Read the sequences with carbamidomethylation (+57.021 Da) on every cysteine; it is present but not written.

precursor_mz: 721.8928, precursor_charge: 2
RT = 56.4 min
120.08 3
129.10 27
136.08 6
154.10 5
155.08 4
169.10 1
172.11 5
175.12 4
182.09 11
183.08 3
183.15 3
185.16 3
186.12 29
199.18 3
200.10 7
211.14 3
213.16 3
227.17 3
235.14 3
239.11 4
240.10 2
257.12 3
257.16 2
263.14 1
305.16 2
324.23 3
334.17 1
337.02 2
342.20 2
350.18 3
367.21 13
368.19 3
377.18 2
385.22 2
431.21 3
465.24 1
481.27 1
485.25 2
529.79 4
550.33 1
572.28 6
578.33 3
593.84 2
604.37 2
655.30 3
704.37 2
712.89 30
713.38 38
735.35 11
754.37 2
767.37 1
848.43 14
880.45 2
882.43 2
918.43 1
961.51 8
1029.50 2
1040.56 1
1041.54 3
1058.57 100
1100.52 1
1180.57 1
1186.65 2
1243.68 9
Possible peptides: {"QAGKPILYSYFR": 0.99}
Chemical formula: C69H103N17O17 | Monoisotopic mass: 1441.7718 Da | Precursor error: -0.5 ppm | Intensity explained: 81% | Bond coverage: 9 of 11 | Protein match: Maleylacetoacetate isomerase (GSTZ1, O43708) | Protein positions: 2-13 | Taxon: Homo sapiens | Measured neutral mass: 1441.771 Da | Residues the ladder does not order: Q1-A2, Y10-F11
Fragment ions:
120.08 3 [imm F]
129.10 27 [?]
136.08 6 [imm Y]
154.10 5 [?]
155.08 4 [?]
169.10 1 [?]
172.11 5 [a2]
175.12 4 [y1]
182.09 11 [b2-H2O]
183.08 3 [b2-NH3]
183.15 3 [internal PI-CO]
185.16 3 [?]
186.12 29 [internal GK]
199.18 3 [internal IL-CO]
200.10 7 [b2]
211.14 3 [internal PI]
213.16 3 [?]
227.17 3 [internal IL]
235.14 3 [?]
239.11 4 [b3-H2O]
240.10 2 [b3-NH3]
257.12 3 [b3]
257.16 2 [internal AGK]
263.14 1 [?]
305.16 2 [y2-NH3]
324.23 3 [internal PIL]
334.17 1 [?]
337.02 2 [?]
342.20 2 [?]
350.18 3 [?]
367.21 13 [b4-H2O]
368.19 3 [b4-NH3]
377.18 2 [?]
385.22 2 [b4]
431.21 3 [?]
465.24 1 [b5-NH3]
481.27 1 [?]
485.25 2 [y3]
529.79 4 [y8^2]
550.33 1 [?]
572.28 6 [y4]
578.33 3 [b6-NH3]
593.84 2 [y9^2]
604.37 2 [?]
655.30 3 [?]
704.37 2 [?]
712.89 30 [p-H2O^2]
713.38 38 [p-NH3^2]
735.35 11 [y5]
754.37 2 [?]
767.37 1 [?]
848.43 14 [y6]
880.45 2 [?]
882.43 2 [?]
918.43 1 [?]
961.51 8 [y7]
1029.50 2 [?]
1040.56 1 [y8-H2O]
1041.54 3 [y8-NH3]
1058.57 100 [y8]
1100.52 1 [?]
1180.57 1 [?]
1186.65 2 [y9]
1243.68 9 [y10]

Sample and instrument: Organism(s): Homo sapiens. Proteolysis was carried out with trypsin. The peptide ions were fragmented by HCD.